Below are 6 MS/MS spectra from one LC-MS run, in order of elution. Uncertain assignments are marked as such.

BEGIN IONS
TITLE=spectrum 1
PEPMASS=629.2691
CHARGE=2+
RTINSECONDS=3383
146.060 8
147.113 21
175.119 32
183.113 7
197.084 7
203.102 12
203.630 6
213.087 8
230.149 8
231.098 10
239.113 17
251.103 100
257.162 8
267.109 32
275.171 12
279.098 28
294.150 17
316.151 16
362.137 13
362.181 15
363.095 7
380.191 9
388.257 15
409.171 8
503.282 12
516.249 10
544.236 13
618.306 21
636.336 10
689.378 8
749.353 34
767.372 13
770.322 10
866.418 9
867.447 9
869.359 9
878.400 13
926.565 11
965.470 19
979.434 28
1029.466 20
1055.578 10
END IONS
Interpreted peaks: [(147.113, "y1"), (275.171, "y2"), (388.257, "y3"), (503.282, "y4"), (618.306, "y5"), (749.353, "y6"), (878.400, "y7"), (979.434, "y8"), (279.098, "b2"), (257.162, "y2-H2O"), (362.137, "b3-H2O"), (251.103, "a2"), (203.102, "int(TE-CO)"), (213.087, "int(TE-H2O)"), (231.098, "int(TE)")]
Proposed peptide: DYTEMN(+0.98)DLQK
Estimated confidence: near certain, 99%
Bond coverage: 8 of 9; Taxon: Rattus norvegicus; Order not fixed by the main ion series: D1-Y2

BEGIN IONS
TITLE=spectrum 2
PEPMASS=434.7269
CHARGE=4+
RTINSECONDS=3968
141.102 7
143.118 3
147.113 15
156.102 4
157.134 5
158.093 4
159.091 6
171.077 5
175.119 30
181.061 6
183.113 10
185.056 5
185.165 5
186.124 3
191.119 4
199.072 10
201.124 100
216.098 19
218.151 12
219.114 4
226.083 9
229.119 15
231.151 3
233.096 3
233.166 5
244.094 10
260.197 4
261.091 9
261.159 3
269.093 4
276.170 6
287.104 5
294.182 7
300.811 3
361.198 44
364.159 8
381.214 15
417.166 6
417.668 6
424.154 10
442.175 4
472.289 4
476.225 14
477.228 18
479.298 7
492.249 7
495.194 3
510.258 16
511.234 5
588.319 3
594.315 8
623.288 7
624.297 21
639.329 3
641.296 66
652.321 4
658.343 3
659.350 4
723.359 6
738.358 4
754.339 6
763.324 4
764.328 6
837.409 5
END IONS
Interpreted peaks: [(147.113, "y1"), (294.182, "y2"), (479.298, "y4"), (594.315, "y5"), (723.359, "y6"), (837.409, "y7"), (276.170, "b2"), (639.329, "b5")]
Proposed peptide: FKPEHFLNEN(+0.98)GKFK
Estimated confidence: very likely, 85%
Bond coverage: 8 of 13; Taxon: Rattus norvegicus; Order not fixed by the main ion series: F1-K2, P3-H5, F6-L7, G11-K12

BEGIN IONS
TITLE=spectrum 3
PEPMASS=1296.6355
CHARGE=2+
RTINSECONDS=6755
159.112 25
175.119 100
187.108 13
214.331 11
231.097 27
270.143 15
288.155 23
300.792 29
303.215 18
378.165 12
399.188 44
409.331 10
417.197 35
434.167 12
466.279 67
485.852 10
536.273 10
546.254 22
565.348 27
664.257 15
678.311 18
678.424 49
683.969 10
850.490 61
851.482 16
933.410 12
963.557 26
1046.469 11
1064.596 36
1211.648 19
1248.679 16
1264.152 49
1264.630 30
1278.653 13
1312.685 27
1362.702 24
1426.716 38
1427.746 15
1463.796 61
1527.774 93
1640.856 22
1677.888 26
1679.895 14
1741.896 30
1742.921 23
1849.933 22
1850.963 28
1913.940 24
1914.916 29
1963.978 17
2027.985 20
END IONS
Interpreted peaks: [(175.119, "y1"), (303.215, "y2"), (466.279, "y3"), (565.348, "y4"), (678.424, "y5"), (850.490, "y7"), (963.557, "y8"), (1064.596, "y9"), (1211.648, "y10"), (1312.685, "y11"), (1426.716, "y12"), (1527.774, "y13"), (1640.856, "y14"), (1741.896, "y15"), (1913.940, "y17"), (2027.985, "y18"), (187.108, "b2"), (288.155, "b3"), (417.197, "b4"), (678.311, "b6"), (270.143, "b3-H2O"), (399.188, "b4-H2O"), (546.254, "b5-H2O"), (933.410, "b9-H2O"), (1046.469, "b10-H2O"), (159.112, "a2"), (231.097, "int(TE)"), (378.165, "int(TEF)"), (434.167, "int(FNGD)")]
Proposed peptide: SVTEFNGDTITNTM(+15.99)TLGDIVYKR at M+1
Estimated confidence: near certain, 99%
Bond coverage: 19 of 22; Taxon: Rattus norvegicus; Order not fixed by the main ion series: S1-V2, G7-D8, G17-D18

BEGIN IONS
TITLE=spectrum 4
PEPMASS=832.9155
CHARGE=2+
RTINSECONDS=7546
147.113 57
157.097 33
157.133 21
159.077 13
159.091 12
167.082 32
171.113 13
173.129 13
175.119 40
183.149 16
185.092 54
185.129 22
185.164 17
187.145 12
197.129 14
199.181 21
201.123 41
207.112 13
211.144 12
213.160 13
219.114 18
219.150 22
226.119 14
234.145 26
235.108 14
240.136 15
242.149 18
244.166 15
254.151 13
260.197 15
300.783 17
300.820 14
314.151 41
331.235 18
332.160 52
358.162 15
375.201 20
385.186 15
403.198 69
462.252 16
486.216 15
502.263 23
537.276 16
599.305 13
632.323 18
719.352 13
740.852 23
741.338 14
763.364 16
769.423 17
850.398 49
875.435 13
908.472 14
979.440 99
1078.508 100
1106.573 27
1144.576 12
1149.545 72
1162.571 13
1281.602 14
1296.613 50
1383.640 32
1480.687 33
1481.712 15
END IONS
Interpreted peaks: [(147.113, "y1"), (260.197, "y2"), (331.235, "y3"), (632.323, "y5"), (763.364, "y6"), (850.398, "y7"), (979.440, "y8"), (1078.508, "y9"), (1149.545, "y10"), (1296.613, "y11"), (1383.640, "y12"), (1480.687, "y13"), (740.852, "y13^2"), (185.129, "b2"), (157.133, "a2"), (314.151, "int(PSF-H2O)"), (332.160, "int(PSF)"), (403.198, "int(APSF)"), (486.216, "int(E(+57.02)DAL)"), (502.263, "int(PSFAV)")]
Proposed peptide: IAPSFAVESME(+57.02)DALK
Estimated confidence: toss-up, 50%
Other possibilities: IAPSFAVESMED(+57.02)ALK - long shot, 25%

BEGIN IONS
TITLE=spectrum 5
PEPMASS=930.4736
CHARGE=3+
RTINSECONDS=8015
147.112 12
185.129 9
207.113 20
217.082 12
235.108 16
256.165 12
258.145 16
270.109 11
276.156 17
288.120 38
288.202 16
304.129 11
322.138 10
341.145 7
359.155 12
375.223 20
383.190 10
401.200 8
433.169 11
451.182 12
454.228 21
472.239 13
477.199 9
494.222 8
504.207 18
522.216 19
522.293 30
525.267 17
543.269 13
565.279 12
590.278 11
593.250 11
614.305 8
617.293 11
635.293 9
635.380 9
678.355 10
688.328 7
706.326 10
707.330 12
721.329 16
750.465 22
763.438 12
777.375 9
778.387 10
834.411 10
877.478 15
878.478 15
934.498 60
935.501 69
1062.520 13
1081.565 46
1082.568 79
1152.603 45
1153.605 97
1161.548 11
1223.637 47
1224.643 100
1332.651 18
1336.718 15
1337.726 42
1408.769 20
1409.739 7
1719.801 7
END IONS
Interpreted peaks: [(288.202, "y2"), (721.329, "y6"), (834.411, "y7"), (1062.520, "y9"), (1332.651, "y13"), (1719.801, "y17"), (565.279, "b5")]
Proposed peptide: C(+39.99)PKPVIAAIHGGC(+57.02)IGGGVDLISAC(+57.02)DIR
Estimated confidence: long shot, 35%

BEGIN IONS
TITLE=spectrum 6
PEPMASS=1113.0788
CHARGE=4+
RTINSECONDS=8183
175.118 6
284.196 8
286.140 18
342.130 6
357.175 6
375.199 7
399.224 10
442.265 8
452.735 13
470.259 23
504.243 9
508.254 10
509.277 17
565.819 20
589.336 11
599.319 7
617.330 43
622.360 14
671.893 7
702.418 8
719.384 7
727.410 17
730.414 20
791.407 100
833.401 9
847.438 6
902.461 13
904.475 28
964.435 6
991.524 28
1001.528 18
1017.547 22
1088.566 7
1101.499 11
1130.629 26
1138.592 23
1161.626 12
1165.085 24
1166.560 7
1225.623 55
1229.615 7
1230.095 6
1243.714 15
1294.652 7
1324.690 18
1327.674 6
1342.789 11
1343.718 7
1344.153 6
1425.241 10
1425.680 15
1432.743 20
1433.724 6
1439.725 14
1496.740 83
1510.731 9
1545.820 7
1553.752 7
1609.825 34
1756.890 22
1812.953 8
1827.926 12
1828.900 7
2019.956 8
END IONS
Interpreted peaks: [(175.118, "y1"), (375.199, "y3"), (833.401, "y7"), (964.435, "y8"), (1101.499, "y9"), (1327.674, "y11"), (2019.956, "y17"), (1165.085, "y20^2"), (1229.615, "y21^2"), (1553.752, "y27^2"), (719.384, "b7"), (847.438, "b8"), (904.475, "b9"), (452.735, "b9^2"), (1017.547, "b10"), (509.277, "b10^2"), (1130.629, "b11"), (565.819, "b11^2"), (1243.714, "b12"), (622.360, "b12^2"), (1342.789, "b13"), (671.893, "b13^2"), (1425.680, "y12-NH3"), (284.196, "int(GLL)")]
Proposed peptide: HGVTPNIQGLLLVSGIYDLEPLVFTSQNDLLHMTLEDAER at M+1
Estimated confidence: likely, 80%
Other possibilities: HGVTPNIQGLLLVSGIYDLEPLVFTSQN(+0.98)DLLHMTLEDAER - long shot, 5%
Taxon: Rattus norvegicus

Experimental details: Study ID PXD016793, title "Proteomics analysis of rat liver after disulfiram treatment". Material from Rattus norvegicus was analysed. Sample conditions: strain: Sprague-Dawley; material: liver; treatment: disulfiram; dose: 100 mg/kg body weight; medium: standard diet; time: 12 weeks. Proteolytic enzyme: trypsin. Instrument: Q Exactive, HCD.